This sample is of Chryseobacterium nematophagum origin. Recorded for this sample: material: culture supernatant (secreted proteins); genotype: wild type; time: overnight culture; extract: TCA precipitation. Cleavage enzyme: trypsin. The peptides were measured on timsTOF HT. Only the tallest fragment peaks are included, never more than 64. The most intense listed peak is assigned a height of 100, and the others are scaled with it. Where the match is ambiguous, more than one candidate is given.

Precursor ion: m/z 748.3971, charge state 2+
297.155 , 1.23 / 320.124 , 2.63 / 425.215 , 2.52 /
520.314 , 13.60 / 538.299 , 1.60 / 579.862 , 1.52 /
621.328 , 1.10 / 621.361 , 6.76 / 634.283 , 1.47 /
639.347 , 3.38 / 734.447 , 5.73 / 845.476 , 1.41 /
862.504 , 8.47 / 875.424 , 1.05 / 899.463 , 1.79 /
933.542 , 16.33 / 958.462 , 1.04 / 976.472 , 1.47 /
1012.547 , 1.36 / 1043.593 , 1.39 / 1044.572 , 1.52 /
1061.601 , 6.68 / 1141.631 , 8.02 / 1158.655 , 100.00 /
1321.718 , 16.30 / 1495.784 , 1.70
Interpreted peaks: y4 = 520.31, y5 = 621.36, y6 = 734.45, y7 = 862.50, y8 = 933.54, y9 = 1061.60, y10 = 1158.66, y11 = 1321.72, b6 = 634.28, b8 = 875.42, b9 = 976.47, y7-NH3 = 845.48, y9-H2O = 1043.59, y9-NH3 = 1044.57, y10-NH3 = 1141.63, b3-H2O = 320.12, b9-H2O = 958.46, precursor = 1495.78, int. PQA = 297.16, int. PQAQ = 425.22, int. PQAQL = 538.30, int. PQAQLT = 639.35
Interpretation: SSYPQAQLTPYIK
Conf.: secure, 99%
Could also be: none
Monoisotopic mass: 1494.7718 Da; Intensity explained: 97%; Backbone bonds with an ion: 8 of 12; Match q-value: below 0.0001; Measured neutral mass: 1494.780 Da; Stretches of unproven order: P10-K13